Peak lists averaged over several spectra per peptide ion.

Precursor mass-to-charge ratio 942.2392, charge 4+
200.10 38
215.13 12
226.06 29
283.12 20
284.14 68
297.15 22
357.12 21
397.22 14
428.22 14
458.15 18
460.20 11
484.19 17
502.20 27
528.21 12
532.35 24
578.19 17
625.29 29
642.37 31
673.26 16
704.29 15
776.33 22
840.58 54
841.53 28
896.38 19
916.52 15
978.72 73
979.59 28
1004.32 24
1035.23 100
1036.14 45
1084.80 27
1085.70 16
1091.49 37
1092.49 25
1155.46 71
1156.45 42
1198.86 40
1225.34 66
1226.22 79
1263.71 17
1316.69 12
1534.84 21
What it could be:
1) VWSEVFFYLAQNNVLFEGILLKPSM[+15.9949]VTPGADHK, good
PTMs: oxidation on M25
Chemical formula: C177H265N41O48S
Theoretical neutral mass: 3764.9276 Da
Explained intensity: 46%
Backbone bonds with an ion: 10 of 32
Identified fragments:
200.10 38 y3++
215.13 12 unknown
226.06 29 unknown
283.12 20 unknown
284.14 68 y2
297.15 22 unknown
357.12 21 unknown
397.22 14 unknown
428.22 14 unknown
458.15 18 unknown
460.20 11 unknown
484.19 17 b4-H2O
502.20 27 b4
528.21 12 unknown
532.35 24 unknown
578.19 17 y11++
625.29 29 unknown
642.37 31 y12++
673.26 16 unknown
704.29 15 unknown
776.33 22 unknown
840.58 54 y16++
841.53 28 unknown
896.38 19 unknown
916.52 15 unknown
978.72 73 y18++
979.59 28 unknown
1004.32 24 unknown
1035.23 100 y19++
1036.14 45 unknown
1084.80 27 y20++
1085.70 16 unknown
1091.49 37 unknown
1092.49 25 unknown
1155.46 71 y11
1156.45 42 y11 iso1
1198.86 40 y22++
1225.34 66 unknown
1226.22 79 unknown
1263.71 17 unknown
1316.69 12 unknown
1534.84 21 unknown

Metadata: The material is from Zea mays. The experiment used HCD for fragmentation. Fragment tolerance: 0.5 m/z.